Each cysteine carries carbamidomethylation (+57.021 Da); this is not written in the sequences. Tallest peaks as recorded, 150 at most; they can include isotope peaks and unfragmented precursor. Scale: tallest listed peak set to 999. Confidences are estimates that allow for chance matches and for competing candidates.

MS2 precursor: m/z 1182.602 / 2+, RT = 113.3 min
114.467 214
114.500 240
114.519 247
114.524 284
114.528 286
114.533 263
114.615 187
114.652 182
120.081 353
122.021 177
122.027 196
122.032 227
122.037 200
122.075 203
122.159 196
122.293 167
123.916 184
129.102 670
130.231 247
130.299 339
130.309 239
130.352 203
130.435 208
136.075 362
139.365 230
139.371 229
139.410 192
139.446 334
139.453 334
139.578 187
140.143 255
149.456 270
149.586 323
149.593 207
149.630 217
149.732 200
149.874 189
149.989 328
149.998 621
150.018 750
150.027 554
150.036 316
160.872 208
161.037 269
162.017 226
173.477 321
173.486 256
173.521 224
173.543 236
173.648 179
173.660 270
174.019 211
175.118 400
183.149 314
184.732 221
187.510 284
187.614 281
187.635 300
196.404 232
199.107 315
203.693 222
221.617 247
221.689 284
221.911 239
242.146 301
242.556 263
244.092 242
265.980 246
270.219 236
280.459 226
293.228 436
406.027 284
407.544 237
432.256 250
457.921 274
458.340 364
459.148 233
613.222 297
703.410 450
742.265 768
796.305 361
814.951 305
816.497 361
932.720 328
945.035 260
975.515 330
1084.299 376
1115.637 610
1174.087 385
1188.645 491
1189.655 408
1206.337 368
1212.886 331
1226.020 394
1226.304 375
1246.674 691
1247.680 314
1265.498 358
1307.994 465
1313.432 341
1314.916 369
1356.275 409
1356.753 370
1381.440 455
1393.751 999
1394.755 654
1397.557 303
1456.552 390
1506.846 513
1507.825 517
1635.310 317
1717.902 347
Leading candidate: QESGNNEVIFMALDLASLASVR
Reliability: strong
Next best: none found
Formula: C101H166N28O35S
Cleavages seen: 8 of 21
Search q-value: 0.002
Protein: Dehydrogenase/reductase SDR family member 13 (DHRS13, Q6UX07)
Organism: Homo sapiens
Measured neutral mass: 2363.189 Da
Residues whose order the peaks leave open: Q1-V8, A12-D14, A16-L18, A19-V21
Annotated peaks:
m/z 175.118: y1
m/z 432.256: y4
m/z 703.410: y7
m/z 816.497: y8
m/z 1115.637: y11
m/z 1246.674: y12
m/z 1393.751: y13
m/z 1506.846: y14
m/z 1717.902: y16-NH3
m/z 613.222: b6-NH3
m/z 742.265: b7-NH3
m/z 1174.087: p-NH3^2
m/z 120.081: imm F
m/z 1247.680: y12+i
m/z 1394.755: y13+i

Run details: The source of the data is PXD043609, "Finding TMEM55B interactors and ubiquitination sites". Material from Homo sapiens was analysed. Conditions of this sample: strain: U2OS; material: cells; genotype: overexpression of TMEM55B-GFP; extract: GFP immunoprecipitation, gel bands. The protease used was trypsin. The measurements used Orbitrap Fusion Lumos as the mass spectrometer and HCD for fragmentation.